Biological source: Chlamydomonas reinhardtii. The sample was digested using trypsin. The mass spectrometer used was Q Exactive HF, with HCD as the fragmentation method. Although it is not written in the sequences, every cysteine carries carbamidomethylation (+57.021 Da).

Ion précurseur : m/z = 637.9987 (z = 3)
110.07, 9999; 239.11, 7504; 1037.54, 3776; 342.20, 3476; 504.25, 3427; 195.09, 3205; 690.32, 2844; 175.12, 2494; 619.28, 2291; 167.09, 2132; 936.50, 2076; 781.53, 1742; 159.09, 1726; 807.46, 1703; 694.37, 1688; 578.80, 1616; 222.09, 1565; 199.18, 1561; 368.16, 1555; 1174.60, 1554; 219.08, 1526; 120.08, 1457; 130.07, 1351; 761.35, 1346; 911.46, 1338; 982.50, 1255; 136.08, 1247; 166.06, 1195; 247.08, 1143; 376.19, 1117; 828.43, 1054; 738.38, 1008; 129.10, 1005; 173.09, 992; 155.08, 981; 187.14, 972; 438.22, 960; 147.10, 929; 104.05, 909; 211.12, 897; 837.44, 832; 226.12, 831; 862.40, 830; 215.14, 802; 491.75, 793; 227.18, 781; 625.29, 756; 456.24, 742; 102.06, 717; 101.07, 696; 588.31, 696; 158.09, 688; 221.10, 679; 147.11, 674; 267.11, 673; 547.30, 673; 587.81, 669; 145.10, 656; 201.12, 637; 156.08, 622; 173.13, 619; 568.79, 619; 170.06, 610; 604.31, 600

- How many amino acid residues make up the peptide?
  The peptide has 16 residues.

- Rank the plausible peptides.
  {"THETVGIHTELFQLMR": "99%"}

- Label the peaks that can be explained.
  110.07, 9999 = H immonium; 239.11, 7504 = b2; 1037.54, 3776 = y8; 342.20, 3476 = none; 504.25, 3427 = none; 195.09, 3205 = none; 690.32, 2844 = none; 175.12, 2494 = y1; 619.28, 2291 = none; 167.09, 2132 = none; 936.50, 2076 = y7; 781.53, 1742 = none; 159.09, 1726 = none; 807.46, 1703 = y6; 694.37, 1688 = y5; 578.80, 1616 = y9-H2O++; 222.09, 1565 = none; 199.18, 1561 = none; 368.16, 1555 = b3; 1174.60, 1554 = y9; 219.08, 1526 = none; 120.08, 1457 = F immonium; 130.07, 1351 = none; 761.35, 1346 = none; 911.46, 1338 = none; 982.50, 1255 = none; 136.08, 1247 = none; 166.06, 1195 = none; 247.08, 1143 = none; 376.19, 1117 = none; 828.43, 1054 = y14-H2O++; 738.38, 1008 = b7; 129.10, 1005 = none; 173.09, 992 = none; 155.08, 981 = none; 187.14, 972 = none; 438.22, 960 = b8++; 147.10, 929 = none; 104.05, 909 = M immonium; 211.12, 897 = a2; 837.44, 832 = y14++; 226.12, 831 = none; 862.40, 830 = none; 215.14, 802 = none; 491.75, 793 = none; 227.18, 781 = none; 625.29, 756 = b6; 456.24, 742 = none; 102.06, 717 = E immonium; 101.07, 696 = Q immonium; 588.31, 696 = y9++ M+1; 158.09, 688 = y1-NH3; 221.10, 679 = b2-H2O; 147.11, 674 = none; 267.11, 673 = int HE; 547.30, 673 = y4; 587.81, 669 = y9++; 145.10, 656 = none; 201.12, 637 = int TV; 156.08, 622 = none; 173.13, 619 = int TV-CO; 568.79, 619 = none; 170.06, 610 = none; 604.31, 600 = y15+++